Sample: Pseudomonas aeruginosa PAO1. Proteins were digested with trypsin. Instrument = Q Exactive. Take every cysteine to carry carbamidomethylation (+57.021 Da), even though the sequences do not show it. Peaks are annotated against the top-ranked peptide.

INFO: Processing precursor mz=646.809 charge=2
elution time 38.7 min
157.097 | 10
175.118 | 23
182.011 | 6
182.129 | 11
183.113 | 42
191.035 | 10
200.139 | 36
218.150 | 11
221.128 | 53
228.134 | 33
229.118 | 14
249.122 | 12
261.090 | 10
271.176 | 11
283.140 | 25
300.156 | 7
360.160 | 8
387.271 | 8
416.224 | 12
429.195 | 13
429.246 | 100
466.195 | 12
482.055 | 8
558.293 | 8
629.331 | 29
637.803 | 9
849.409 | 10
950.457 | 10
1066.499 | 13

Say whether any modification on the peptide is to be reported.
The answer is no.

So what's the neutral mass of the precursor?
Subtract 1.00728 from the m/z and multiply the result by 2: 1291.603 Da.

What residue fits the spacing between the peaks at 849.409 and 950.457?
They sit 101.048 apart, and that matches threonine (T) (residue mass 101.048).

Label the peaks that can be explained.
429.25: y4
558.29: y5 +E
629.33: y6 +A
849.41: y8 +GY
950.46: y9 +T
228.13: b2 +QV
200.14: a2
637.80: prec-H2O++
283.14: int. PGQ

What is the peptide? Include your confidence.
QVDTGYAEPGQK
Match probability: 99%
Other candidates: n/a